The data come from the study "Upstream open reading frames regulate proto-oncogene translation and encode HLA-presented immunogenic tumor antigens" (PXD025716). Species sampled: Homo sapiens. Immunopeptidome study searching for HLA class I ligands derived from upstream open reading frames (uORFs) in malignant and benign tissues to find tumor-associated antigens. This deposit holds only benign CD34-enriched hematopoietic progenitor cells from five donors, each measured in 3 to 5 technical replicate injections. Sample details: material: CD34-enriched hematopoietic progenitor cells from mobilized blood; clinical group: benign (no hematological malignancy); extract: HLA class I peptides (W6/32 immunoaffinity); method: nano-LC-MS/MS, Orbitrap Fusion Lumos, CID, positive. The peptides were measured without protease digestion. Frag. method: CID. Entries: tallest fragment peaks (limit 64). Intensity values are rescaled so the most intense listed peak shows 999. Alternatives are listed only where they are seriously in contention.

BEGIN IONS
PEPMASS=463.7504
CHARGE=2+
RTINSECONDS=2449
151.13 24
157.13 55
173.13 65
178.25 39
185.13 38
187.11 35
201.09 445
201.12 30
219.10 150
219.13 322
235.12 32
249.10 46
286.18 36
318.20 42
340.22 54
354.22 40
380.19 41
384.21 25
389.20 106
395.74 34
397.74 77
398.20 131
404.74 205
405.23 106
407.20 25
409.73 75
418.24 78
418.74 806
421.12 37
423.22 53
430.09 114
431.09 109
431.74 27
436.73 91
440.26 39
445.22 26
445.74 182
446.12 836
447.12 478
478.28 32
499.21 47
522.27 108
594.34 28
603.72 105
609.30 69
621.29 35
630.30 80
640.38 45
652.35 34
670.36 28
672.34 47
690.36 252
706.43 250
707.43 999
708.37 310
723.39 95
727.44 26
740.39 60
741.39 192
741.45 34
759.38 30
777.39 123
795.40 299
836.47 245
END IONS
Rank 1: EHIAASVSI - near certain, 99%
Mods: none
Chemical formula: C40H67N11O14
Calculated mass: 925.4869 Da
Error: -0.7 ppm
Backbone bonds with an ion: 5 of 8
From protein: Large proline-rich protein BAG6 (BAG6, P46379)
Residues: 44-52
Stretches of unproven order: E1-I3
Assignments: 219.13 (y2+) | 708.37 (b7+) | 795.40 (b8+) | 690.36 (b7-H2O+) | 398.20 (b8++) | 777.39 (b8-H2O+) | 522.27 (b5+) | 389.20 (b8-H2O++) | 405.23 (y4+) | 609.30 (b6+) | 249.10 (b2-H2O+) | 318.20 (y3+) | 380.19 (b3+) | 201.12 (y2-H2O+)